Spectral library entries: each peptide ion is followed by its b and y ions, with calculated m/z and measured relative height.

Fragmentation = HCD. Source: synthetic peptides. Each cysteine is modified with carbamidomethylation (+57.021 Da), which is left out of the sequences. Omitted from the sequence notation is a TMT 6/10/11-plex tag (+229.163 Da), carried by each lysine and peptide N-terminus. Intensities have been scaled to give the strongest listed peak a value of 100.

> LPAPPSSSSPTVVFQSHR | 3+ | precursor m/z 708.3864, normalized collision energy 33
mz=175.119 height=10 assignment=y1
mz=264.138 height=4 assignment=y4++
mz=312.178 height=3 assignment=y2
mz=337.672 height=2 assignment=y5++
mz=343.254 height=18 assignment=b1
mz=387.206 height=2 assignment=y6++
mz=399.210 height=8 assignment=y3
mz=436.741 height=4 assignment=y7++
mz=440.307 height=2 assignment=b2
mz=487.264 height=2 assignment=y8++
mz=511.344 height=100 assignment=b3
mz=527.268 height=9 assignment=y4
mz=535.791 height=24 assignment=y9++
mz=579.307 height=4 assignment=y10++
mz=674.337 height=27 assignment=y5
mz=773.405 height=26 assignment=y6
mz=792.482 height=7 assignment=b6
mz=806.908 height=8 assignment=y15++
mz=872.474 height=11 assignment=y7
mz=879.514 height=5 assignment=b7
mz=966.546 height=5 assignment=b8
mz=973.521 height=10 assignment=y8
mz=1053.578 height=16 assignment=b9
mz=1070.574 height=35 assignment=y9
mz=1157.606 height=4 assignment=y10
mz=1244.638 height=2 assignment=y11
mz=1331.670 height=2 assignment=y12
mz=1418.702 height=1 assignment=y13
mz=1515.755 height=2 assignment=y14

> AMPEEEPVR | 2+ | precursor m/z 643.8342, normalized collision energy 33
mz=175.119 height=59 assignment=y1
mz=301.207 height=45 assignment=b1
mz=371.240 height=85 assignment=y3
mz=428.214 height=1 assignment=y7++
mz=432.248 height=75 assignment=b2
mz=500.283 height=45 assignment=y4
mz=629.325 height=32 assignment=y5
mz=658.343 height=34 assignment=b4
mz=758.368 height=2 assignment=y6
mz=787.386 height=52 assignment=b5
mz=855.421 height=72 assignment=y7
mz=916.428 height=100 assignment=b6
mz=986.461 height=31 assignment=y8
mz=1013.481 height=9 assignment=b7
mz=1112.550 height=22 assignment=b8

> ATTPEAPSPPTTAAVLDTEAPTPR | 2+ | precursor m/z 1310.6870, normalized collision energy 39
mz=175.119 height=4 assignment=y1
mz=272.172 height=9 assignment=y2
mz=301.207 height=52 assignment=b1
mz=402.255 height=62 assignment=b2
mz=470.272 height=18 assignment=y4
mz=503.303 height=100 assignment=b3
mz=541.309 height=53 assignment=y5
mz=670.352 height=6 assignment=y6
mz=729.398 height=97 assignment=b5
mz=771.400 height=85 assignment=y7
mz=800.435 height=69 assignment=b6
mz=818.931 height=32 assignment=y16++
mz=886.427 height=13 assignment=y8
mz=897.488 height=5 assignment=b7
mz=984.520 height=28 assignment=b8
mz=999.511 height=12 assignment=y9
mz=1098.579 height=6 assignment=y10
mz=1169.616 height=9 assignment=y11
mz=1240.653 height=9 assignment=y12
mz=1279.673 height=5 assignment=b11
mz=1341.701 height=6 assignment=y13
mz=1442.749 height=3 assignment=y14
mz=1522.795 height=4 assignment=b14
mz=1539.801 height=11 assignment=y15
mz=1636.854 height=18 assignment=y16
mz=1723.886 height=3 assignment=y17
mz=1820.939 height=17 assignment=y18
mz=1891.976 height=4 assignment=y19

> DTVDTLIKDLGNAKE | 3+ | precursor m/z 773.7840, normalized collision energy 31
mz=660.340 height=50 assignment=b4
mz=666.898 height=25 assignment=y8++
mz=672.911 height=25 assignment=b8++
mz=730.424 height=100 assignment=b9++
mz=786.966 height=25 assignment=b10++
mz=830.506 height=75 assignment=y11++
mz=860.504 height=50 assignment=y6

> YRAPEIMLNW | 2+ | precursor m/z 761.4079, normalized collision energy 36
mz=205.097 height=17 assignment=y1
mz=319.140 height=19 assignment=y2
mz=393.234 height=6 assignment=b1
mz=423.737 height=69 assignment=b5++
mz=480.279 height=37 assignment=b6++
mz=545.799 height=100 assignment=b7++
mz=549.335 height=21 assignment=b2
mz=602.341 height=42 assignment=b8++
mz=620.372 height=7 assignment=b3
mz=659.363 height=43 assignment=b9++
mz=846.467 height=58 assignment=b5
mz=959.551 height=39 assignment=b6
mz=1090.592 height=65 assignment=b7
mz=1203.676 height=21 assignment=b8
mz=1317.719 height=23 assignment=b9

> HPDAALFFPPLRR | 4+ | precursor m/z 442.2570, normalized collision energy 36
mz=175.119 height=35 assignment=y1
mz=184.118 height=4 assignment=b1++
mz=271.182 height=9 assignment=y4++
mz=290.158 height=95 assignment=b3++
mz=319.708 height=56 assignment=y5++
mz=325.677 height=37 assignment=b4++
mz=361.195 height=26 assignment=b5++
mz=367.229 height=100 assignment=b1
mz=393.243 height=16 assignment=y6++
mz=417.737 height=3 assignment=b6++
mz=466.777 height=21 assignment=y7++
mz=523.319 height=23 assignment=y8++
mz=541.357 height=19 assignment=y4
mz=558.837 height=24 assignment=y9++
mz=579.309 height=11 assignment=b3
mz=594.356 height=30 assignment=y10++
mz=638.410 height=33 assignment=y5
mz=650.346 height=7 assignment=b4
mz=651.870 height=29 assignment=y11++
mz=721.383 height=14 assignment=b5
mz=785.478 height=7 assignment=y6
mz=834.467 height=5 assignment=b6
mz=932.547 height=4 assignment=y7

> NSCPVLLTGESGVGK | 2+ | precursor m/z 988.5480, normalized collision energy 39
mz=344.213 height=54 assignment=b1
mz=376.276 height=100 assignment=y1
mz=431.245 height=43 assignment=b2
mz=433.297 height=67 assignment=y2
mz=482.269 height=2 assignment=y8++
mz=532.366 height=14 assignment=y3
mz=589.387 height=22 assignment=y4
mz=591.276 height=84 assignment=b3
mz=676.419 height=37 assignment=y5
mz=688.329 height=13 assignment=b4
mz=787.397 height=74 assignment=b5
mz=805.462 height=8 assignment=y6
mz=862.483 height=33 assignment=y7
mz=900.481 height=46 assignment=b6
mz=963.531 height=33 assignment=y8
mz=1013.565 height=19 assignment=b7
mz=1076.615 height=21 assignment=y9
mz=1114.613 height=7 assignment=b8
mz=1171.634 height=3 assignment=b9
mz=1189.699 height=17 assignment=y10
mz=1288.767 height=3 assignment=y11
mz=1300.677 height=4 assignment=b10
mz=1385.820 height=12 assignment=y12

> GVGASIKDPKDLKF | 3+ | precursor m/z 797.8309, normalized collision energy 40
mz=287.192 height=19 assignment=b1
mz=386.260 height=25 assignment=b2
mz=443.282 height=11 assignment=b3
mz=514.319 height=13 assignment=b4
mz=523.344 height=14 assignment=y2
mz=536.350 height=5 assignment=b7++
mz=554.860 height=1 assignment=y5++
mz=593.863 height=53 assignment=b8++
mz=601.351 height=19 assignment=b5
mz=603.387 height=100 assignment=y6++
mz=636.428 height=35 assignment=y3
mz=714.435 height=9 assignment=b6
mz=751.455 height=8 assignment=y4
mz=878.532 height=12 assignment=b11++
mz=1003.616 height=3 assignment=y12++
mz=1071.693 height=5 assignment=b7
mz=1186.720 height=48 assignment=b8
mz=1205.766 height=31 assignment=y6
mz=1320.793 height=3 assignment=y7

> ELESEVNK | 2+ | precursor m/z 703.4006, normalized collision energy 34
mz=359.213 height=100 assignment=b1
mz=376.276 height=52 assignment=y1
mz=472.297 height=39 assignment=b2
mz=490.319 height=59 assignment=y2
mz=589.387 height=44 assignment=y3
mz=601.339 height=76 assignment=b3
mz=688.371 height=14 assignment=b4
mz=718.430 height=15 assignment=y4
mz=805.462 height=70 assignment=y5
mz=817.414 height=84 assignment=b5
mz=916.482 height=46 assignment=b6
mz=934.504 height=43 assignment=y6
mz=1030.525 height=33 assignment=b7
mz=1047.588 height=64 assignment=y7

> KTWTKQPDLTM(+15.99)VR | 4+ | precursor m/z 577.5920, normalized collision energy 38
mz=175.119 height=27 assignment=y1
mz=274.187 height=5 assignment=y2
mz=294.218 height=10 assignment=b1++
mz=344.742 height=7 assignment=b2++
mz=424.221 height=2 assignment=y7++
mz=437.781 height=8 assignment=b3++
mz=444.958 height=9 assignment=b5+++
mz=487.645 height=26 assignment=b6+++
mz=488.305 height=10 assignment=b4++
mz=522.270 height=1 assignment=y4
mz=558.338 height=100 assignment=b8+++
mz=596.033 height=12 assignment=b9+++
mz=629.715 height=16 assignment=b10+++
mz=635.354 height=9 assignment=y5
mz=666.934 height=3 assignment=b5++
mz=678.727 height=2 assignment=b11+++
mz=711.750 height=8 assignment=b12+++
mz=717.403 height=25 assignment=y10++
mz=730.963 height=4 assignment=b6++
mz=837.003 height=3 assignment=b8++
mz=847.434 height=5 assignment=y7
mz=944.069 height=2 assignment=b10++

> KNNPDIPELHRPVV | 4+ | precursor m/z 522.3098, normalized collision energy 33
mz=118.086 height=1 assignment=y1
mz=304.187 height=7 assignment=y5++
mz=314.207 height=1 assignment=y3
mz=351.239 height=2 assignment=b2++
mz=360.729 height=7 assignment=y6++
mz=408.261 height=19 assignment=b3++
mz=470.309 height=5 assignment=y4
mz=473.777 height=17 assignment=y8++
mz=514.300 height=100 assignment=b5++
mz=530.319 height=4 assignment=y9++
mz=570.843 height=31 assignment=b6++
mz=591.677 height=2 assignment=b11+++
mz=607.367 height=13 assignment=y5
mz=619.369 height=2 assignment=b7++
mz=657.051 height=1 assignment=b13+++
mz=683.890 height=13 assignment=b8++
mz=720.452 height=8 assignment=y6
mz=740.432 height=1 assignment=b9++
mz=849.494 height=4 assignment=y7
mz=946.547 height=10 assignment=y8

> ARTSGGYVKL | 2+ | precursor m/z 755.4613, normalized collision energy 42
mz=301.207 height=49 assignment=b1
mz=380.219 height=6 assignment=b6++
mz=457.308 height=63 assignment=b2
mz=461.751 height=7 assignment=b7++
mz=489.360 height=100 assignment=y2
mz=511.285 height=4 assignment=b8++
mz=558.356 height=8 assignment=b3
mz=588.428 height=28 assignment=y3
mz=605.361 height=8 assignment=y9++
mz=645.388 height=11 assignment=b4
mz=689.914 height=44 assignment=b9++
mz=702.410 height=10 assignment=b5
mz=751.492 height=9 assignment=y4
mz=759.431 height=16 assignment=b6
mz=808.513 height=11 assignment=y5
mz=865.534 height=19 assignment=y6
mz=922.494 height=26 assignment=b7
mz=952.567 height=21 assignment=y7
mz=1021.563 height=37 assignment=b8
mz=1053.614 height=28 assignment=y8